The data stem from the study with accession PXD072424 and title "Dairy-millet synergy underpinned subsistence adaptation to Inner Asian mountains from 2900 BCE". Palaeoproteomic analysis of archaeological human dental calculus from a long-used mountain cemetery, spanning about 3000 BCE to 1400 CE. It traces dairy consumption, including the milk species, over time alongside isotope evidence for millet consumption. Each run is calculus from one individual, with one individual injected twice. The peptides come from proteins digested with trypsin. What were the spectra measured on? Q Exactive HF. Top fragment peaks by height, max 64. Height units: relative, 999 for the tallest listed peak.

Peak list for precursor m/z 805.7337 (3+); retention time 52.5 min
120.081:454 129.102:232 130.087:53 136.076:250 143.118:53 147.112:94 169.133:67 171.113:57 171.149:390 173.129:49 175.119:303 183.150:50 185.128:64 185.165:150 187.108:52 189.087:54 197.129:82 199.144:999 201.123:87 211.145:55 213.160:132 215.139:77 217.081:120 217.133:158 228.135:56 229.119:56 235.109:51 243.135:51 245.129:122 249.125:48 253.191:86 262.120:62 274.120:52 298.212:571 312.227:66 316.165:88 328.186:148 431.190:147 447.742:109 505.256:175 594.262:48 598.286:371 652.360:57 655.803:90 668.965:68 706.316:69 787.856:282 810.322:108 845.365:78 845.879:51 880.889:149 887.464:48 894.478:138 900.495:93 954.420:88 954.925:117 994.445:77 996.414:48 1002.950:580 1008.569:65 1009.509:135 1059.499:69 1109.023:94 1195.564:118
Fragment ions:
F immonium: 120.081
Y immonium: 136.076
a2: 171.149
y1: 175.119
int(LP-CO): 183.150
int(VL-CO): 185.165
int(TD-CO): 189.087
b2: 199.144
int(DI-CO): 201.123
int(LP): 211.145
int(VL): 213.160
int(IE-CO): 215.139
int(TD): 217.081
int(PF-CO): 217.133
int(DI): 229.119
int(AY): 235.109
int(IE): 243.135
int(PF): 245.129
b3: 298.212
int(VVL): 312.227
int(PFA): 316.165
int(PFAD): 431.190
y7 2+: 447.742
y8 2+: 505.256
y10 2+: 598.286
y5: 652.360
y11 2+: 655.803
y12 2+: 706.316
y13 2+: 787.856
y14 2+: 845.365
y15 2+: 880.889
y7: 894.478
y16 2+: 954.420
y16 2+ isotope: 954.925
y17-NH3 2+: 994.445
y17 2+: 1002.950
y8: 1009.509
y18 2+: 1059.499
y19 2+: 1109.023
y10: 1195.564
Best hit: VVVLPFADYTDADDIESAYRR
Chance of being right: 0.99
Formula: C108H163N27O36
Calculated mass: 2414.1754 Da
Intensity explained: 80%
Bonds covered: 14 of 20
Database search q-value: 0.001
Measured neutral mass: 2414.179 Da
Order taken from the database: A12-D13, I15-E16, S17-R20